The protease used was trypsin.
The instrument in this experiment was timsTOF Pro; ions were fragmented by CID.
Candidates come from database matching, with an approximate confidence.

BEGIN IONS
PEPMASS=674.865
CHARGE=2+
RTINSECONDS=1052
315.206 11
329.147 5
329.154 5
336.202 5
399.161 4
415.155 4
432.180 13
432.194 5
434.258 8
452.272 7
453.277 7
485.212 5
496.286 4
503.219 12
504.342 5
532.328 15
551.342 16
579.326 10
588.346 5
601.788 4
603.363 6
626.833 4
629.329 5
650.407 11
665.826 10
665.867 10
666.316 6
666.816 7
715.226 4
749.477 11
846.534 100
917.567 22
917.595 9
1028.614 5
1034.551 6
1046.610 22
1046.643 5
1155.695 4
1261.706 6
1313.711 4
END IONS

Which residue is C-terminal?
Lysine, symbol K.

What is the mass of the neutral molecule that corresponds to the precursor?
In daltons, 1347.715, from (m/z − 1.00728) × 2.

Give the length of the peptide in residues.
It contains 13 residues.

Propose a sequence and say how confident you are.
1. SSQEAPVVVHPAK - 99%

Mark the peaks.
315.206 y3+ | 415.155 b4-NH3+ | 432.180 b4+ | 434.258 y4-H2O+ | 452.272 y4+ | 503.219 b5+ | 532.328 PVVVH internal | 551.342 y5+ | 579.326 y11-NH3++ | 650.407 y6+ | 665.867 precursor-H2O++ | 749.477 y7+ | 846.534 y8+ | 917.567 y9+ | 1046.610 y10+ | 1261.706 y12+

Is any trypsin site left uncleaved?
Missed sites: 0.

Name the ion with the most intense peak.
The ion y8+ gives the peak at m/z 846.534; it corresponds to the last 8 residues (PVVVHPAK), charge 1+.

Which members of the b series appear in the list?
b4 and b5.

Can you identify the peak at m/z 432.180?
The signal at m/z 432.180 corresponds to b4+, namely the first 4 residues (SSQE), charge 1+.